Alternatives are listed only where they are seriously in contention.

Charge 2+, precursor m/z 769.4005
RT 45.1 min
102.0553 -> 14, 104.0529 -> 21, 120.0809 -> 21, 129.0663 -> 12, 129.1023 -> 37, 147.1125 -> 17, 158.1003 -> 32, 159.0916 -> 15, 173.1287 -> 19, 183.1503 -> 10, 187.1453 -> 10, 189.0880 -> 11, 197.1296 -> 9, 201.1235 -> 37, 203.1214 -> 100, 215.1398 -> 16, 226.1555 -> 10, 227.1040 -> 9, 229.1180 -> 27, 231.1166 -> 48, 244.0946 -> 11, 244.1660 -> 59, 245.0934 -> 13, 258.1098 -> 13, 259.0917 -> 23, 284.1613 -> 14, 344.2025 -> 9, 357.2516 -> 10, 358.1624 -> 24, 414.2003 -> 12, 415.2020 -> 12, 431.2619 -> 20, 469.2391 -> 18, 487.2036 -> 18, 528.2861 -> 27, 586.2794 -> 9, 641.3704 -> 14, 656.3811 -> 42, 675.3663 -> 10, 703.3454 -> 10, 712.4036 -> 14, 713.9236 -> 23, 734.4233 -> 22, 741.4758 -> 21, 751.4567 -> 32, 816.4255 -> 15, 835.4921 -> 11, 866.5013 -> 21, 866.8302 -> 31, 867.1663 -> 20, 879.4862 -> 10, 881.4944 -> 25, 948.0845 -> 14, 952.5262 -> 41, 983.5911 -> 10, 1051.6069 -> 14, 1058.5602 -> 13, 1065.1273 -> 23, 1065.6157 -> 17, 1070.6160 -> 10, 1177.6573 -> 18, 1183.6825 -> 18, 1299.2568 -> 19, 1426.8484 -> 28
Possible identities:
1) DLEEVAFGFVGVQK | near certain
Monoisotopic mass: 1536.7824 Da
Protein's organism: Cellulophaga lytica
Measured neutral mass: 1536.786 Da
Order taken from the database: D1-L2, G8-V10, G11-Q13
Fragment ions: y1 +K (147.1125), y4 +GVQ (431.2619), y7 +GFV (734.4233), y8 +F (881.4944), y9 +A (952.5262), y10 +V (1051.6069), b2 +DL (229.1180), b3 +E (358.1624), b4 +E (487.2036), b5 +V (586.2794), y1-H2O (129.1023), a2 (201.1235), E immonium (102.0553), F immonium (120.0809)

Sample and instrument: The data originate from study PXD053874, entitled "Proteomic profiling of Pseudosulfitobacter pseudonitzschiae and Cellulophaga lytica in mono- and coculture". Species in the dataset: Cellulophaga lytica and Pseudosulfitobacter pseudonitzschiae. Recorded for this sample: material: cells from agar colonies; medium: RMAR agar (1.2% agar). The enzyme used for digestion was trypsin. The mass spectrometer used was Orbitrap Exploris 480, with HCD as the fragmentation method.